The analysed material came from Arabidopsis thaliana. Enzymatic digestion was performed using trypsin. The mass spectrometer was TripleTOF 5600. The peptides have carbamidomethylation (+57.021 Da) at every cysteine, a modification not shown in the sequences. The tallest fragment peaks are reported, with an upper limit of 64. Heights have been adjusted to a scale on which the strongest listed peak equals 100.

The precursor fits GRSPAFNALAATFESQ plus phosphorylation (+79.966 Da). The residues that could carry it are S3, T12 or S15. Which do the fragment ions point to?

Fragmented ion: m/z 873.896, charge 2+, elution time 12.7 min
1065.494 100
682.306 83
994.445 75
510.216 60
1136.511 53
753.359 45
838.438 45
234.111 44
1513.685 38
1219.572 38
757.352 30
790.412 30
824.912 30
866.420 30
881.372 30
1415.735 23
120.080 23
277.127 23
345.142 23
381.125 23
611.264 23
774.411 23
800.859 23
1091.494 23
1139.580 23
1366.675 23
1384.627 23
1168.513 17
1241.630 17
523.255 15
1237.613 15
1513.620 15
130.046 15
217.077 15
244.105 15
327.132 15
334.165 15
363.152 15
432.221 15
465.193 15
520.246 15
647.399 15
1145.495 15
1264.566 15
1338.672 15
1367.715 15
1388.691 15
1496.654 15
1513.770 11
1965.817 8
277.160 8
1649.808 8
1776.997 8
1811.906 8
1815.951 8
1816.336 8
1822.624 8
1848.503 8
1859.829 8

Assigned site S3: GRS[+79.9663]PAFNALAATFESQ. y6 at 682.306, b9 at 994.445 and b10 at 1065.494 can be explained by S3 but not by T12. Checked against y6 at 682.306, b9 at 994.445 and b10 at 1065.494: S3 fits, no fit for S15.

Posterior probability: 99%
Ion assignments: imm. F at 120.08, y2 at 234.11, y3-H2O at 345.14, y3 at 363.15, b3 at 381.13, y4 at 510.22, y5 at 611.26, y6 at 682.31, b14++ at 757.35, b15++ at 800.86, precursor-H3PO4++ at 824.91, y8 at 866.42, b8 at 881.37, b9 at 994.45, b10 at 1065.49, b11 at 1136.51, b12-H3PO4 at 1139.58, b12-H2O at 1219.57, y13 at 1366.68, b13 at 1384.63, b14-NH3 at 1496.65, b14 at 1513.69